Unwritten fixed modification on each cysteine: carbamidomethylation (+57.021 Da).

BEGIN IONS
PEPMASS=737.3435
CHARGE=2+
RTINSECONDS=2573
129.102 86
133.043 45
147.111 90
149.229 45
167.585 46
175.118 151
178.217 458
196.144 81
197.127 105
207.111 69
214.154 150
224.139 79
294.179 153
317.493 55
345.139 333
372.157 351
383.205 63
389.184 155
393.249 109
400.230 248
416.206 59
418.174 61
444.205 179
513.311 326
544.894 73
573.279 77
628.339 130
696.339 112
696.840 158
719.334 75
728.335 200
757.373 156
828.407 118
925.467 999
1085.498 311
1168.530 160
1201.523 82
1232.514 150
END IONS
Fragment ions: y1 +R (175.118) | y3 +PQ (400.230) | y4 +L (513.311) | y5 +D (628.339) | y6 +E (757.373) | y7 +A (828.407) | y8 +P (925.467) | y9 +C (1085.498) | y10 +M[+15.9949] (1232.514) | b3 +QLM[+15.9949] (389.184) | y3-NH3 (383.205) | y10-CH4SO (1168.530) | b2-H2O (224.139) | b3-NH3 (372.157) | a2 (214.154) | parent-H2O++ (728.335) | immonium C(cam) (133.043)
Candidate peptides:
1) QLM[+15.9949]CPAEDLPQR | near certain, 99%
Modifications: oxidation on M3 | Chemical formula: C60H100N18O21S2 | Intensity explained: 60% | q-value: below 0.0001 | Protein's organism: Homo sapiens | Neutral mass: 1472.672 Da | Order not shown by the fragments: Q1-L2, P10-Q11

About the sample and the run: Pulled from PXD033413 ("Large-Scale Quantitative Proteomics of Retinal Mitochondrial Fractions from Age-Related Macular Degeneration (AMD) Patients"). The sample was sourced from Homo sapiens. The sample: material: retinal pigment epithelium, organelle-enriched fraction; clinical group: early AMD (Minnesota Grading System stage 2). For digestion, trypsin was used. Mass spectrometer: Orbitrap Fusion Lumos.